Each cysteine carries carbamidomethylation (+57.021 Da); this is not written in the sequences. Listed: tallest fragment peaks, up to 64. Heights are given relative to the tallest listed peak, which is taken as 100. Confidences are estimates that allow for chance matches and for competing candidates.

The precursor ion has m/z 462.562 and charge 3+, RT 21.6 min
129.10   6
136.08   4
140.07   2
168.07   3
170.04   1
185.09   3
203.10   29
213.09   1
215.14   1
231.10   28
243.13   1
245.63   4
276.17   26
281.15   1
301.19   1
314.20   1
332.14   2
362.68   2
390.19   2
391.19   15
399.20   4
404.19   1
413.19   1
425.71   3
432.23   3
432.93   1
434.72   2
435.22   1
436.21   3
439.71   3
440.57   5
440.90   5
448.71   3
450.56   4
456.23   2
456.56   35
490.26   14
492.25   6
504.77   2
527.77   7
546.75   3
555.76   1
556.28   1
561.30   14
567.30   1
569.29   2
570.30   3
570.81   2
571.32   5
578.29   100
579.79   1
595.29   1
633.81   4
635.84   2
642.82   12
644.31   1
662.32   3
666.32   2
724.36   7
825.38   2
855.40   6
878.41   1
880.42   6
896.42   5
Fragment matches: y_2 276.17 | y_3 391.19 | y_4 490.26 | y_4++ 245.63 | y_5 561.30 | y_5++ 281.15 | y_6 724.36 | y_6++ 362.68 | y_7 855.40 | y_8++ 492.25 | y_9++ 527.77 | y_10++ 578.29 | y_11++ 642.82 | b_2 231.10 | b_3 332.14 | b_6 662.32 | b_7 825.38 | b_7++ 413.19 | b_8 896.42 | b_8++ 448.71 | b_10++ 555.76 | y_10-H2O++ 569.29 | y_11-H2O++ 633.81 | b_2-H2O 213.09 | b_6-H2O 644.31 | b_7-H2O++ 404.19 | b_8-H2O 878.41 | b_8-H2O++ 439.71 | b_10-H2O++ 546.75 | a_2 203.10 | p-H2O+++ 456.56 | internal TAK 301.19 | internal TAKM 432.23 | immonium Y 136.08
Peptide call: TETAKMYAVDTR (firm, 99%)
Bonds covered: 10 of 11
Neutral mass: 1384.664 Da
Residues the ladder does not order: T11-R12

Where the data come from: Recorded for this sample: run type: standard. Fragmented by HCD. Sample: chemically synthesised peptides.